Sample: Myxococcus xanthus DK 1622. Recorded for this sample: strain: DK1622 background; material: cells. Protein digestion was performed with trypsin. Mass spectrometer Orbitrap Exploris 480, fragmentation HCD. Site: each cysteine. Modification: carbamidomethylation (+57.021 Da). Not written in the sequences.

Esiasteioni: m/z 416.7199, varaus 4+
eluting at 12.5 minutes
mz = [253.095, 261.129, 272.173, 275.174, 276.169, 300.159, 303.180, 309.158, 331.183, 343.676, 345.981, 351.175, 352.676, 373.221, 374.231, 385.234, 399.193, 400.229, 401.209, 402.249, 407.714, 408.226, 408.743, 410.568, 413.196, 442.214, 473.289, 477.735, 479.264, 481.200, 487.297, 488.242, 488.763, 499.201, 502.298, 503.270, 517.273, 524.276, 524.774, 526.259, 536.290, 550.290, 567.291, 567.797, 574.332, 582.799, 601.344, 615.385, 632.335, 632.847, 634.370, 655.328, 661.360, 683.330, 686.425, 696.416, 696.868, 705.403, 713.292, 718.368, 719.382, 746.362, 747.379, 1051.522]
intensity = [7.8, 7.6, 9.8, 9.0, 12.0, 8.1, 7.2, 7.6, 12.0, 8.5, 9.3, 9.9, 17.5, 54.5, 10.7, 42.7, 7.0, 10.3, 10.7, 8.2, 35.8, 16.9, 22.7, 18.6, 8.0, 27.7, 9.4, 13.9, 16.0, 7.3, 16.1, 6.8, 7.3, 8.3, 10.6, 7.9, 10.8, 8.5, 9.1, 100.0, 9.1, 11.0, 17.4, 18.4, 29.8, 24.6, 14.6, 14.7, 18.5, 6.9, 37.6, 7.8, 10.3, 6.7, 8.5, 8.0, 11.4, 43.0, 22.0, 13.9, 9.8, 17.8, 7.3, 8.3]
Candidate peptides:
1) VTAEVLPAHGEKCPR (confidence 99%)
Modifications: only the fixed ones
Chemical formula: C71H118N22O22S
Calculated mass: 1662.8512 Da
Error: -0.4 ppm
Explained intensity: 27%
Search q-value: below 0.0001
Source protein: Isoleucine--tRNA ligase (ileS, Q1DFE1)
Residues: 928-942
Measured neutral mass: 1662.850 Da
Order not shown by the fragments: V1-A3, G10-C13, P14-R15
Assigned peaks: 526.259: y9++, 442.214: y7++, 582.799: y10++, 632.335: y11++, 746.362: y6+, 479.264: b10-H2O++, 477.735: y8++, 696.868: y12++, 401.209: b4+, 351.175: y9+++, 272.173: y2+, 1051.522: y9+